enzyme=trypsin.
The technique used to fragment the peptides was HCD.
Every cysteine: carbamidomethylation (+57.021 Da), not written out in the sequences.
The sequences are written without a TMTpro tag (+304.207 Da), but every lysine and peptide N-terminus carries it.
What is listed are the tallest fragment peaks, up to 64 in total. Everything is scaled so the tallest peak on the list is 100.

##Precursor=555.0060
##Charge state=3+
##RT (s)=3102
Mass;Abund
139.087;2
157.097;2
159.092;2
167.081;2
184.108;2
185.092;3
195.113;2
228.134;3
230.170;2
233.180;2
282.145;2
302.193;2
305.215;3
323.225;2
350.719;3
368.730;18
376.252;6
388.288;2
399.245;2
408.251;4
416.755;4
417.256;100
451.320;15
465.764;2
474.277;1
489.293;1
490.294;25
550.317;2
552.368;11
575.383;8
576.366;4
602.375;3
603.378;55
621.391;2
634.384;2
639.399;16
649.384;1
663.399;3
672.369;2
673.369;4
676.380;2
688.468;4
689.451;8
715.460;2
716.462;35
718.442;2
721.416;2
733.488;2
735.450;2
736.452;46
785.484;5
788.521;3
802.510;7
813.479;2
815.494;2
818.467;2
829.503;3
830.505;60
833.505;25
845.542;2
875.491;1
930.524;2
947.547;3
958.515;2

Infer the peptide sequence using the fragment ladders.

Precursor record: m/z 555.0060 | charge 3+ | neutral mass 1661.996 Da.

Reading from the C-terminal end, the y series starts at water plus a proton (19.018):
y1 451.320: +432.302 = K(+304.21)
y2 552.368: +101.048 = T
y3 639.399: +87.031 = S
y4 736.452: +97.053 = P
y5 833.505: +97.053 = P
y6 947.547: +114.042 = N
MH+ exceeds the last y ion by 715.46, corresponding to an unresolved gap

The b-ion series, read from the N-terminus, with a start of 1.007 (one proton):
b1 376.252: +375.245 = A with the terminal +304.21
b2 490.294: +114.042 = N
b3 603.378: +113.084 = L/I
b4 716.462: +113.084 = L/I
b5 830.505: +114.043 = N

The match is the peptide ANLLNPPSTK. Its calculated mass is 1661.996 Da. The ladders do not distinguish L from I.

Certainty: 0.99
Peak identities: y1 (451.320), y2 (552.368), y3 (639.399), y4 (736.452), y4^2 (368.730), y5 (833.505), y5^2 (417.256), y6 (947.547), y6^2 (474.277), b1 (376.252), b2 (490.294), b3 (603.378), b4 (716.462), b5 (830.505), y3-H2O (621.391), y4-H2O (718.442), y5-H2O (815.494), y5-H2O^2 (408.251), y6-NH3 (930.524), y6-NH3^2 (465.764), b5-NH3 (813.479), a3 (575.383), a4 (688.468), a5 (802.510), internal-PS-CO (157.097), internal-PS-H2O (167.081), internal-PS (185.092), internal-PP (195.113), internal-NL (228.134), internal-PPS (282.145), intact tag (305.215)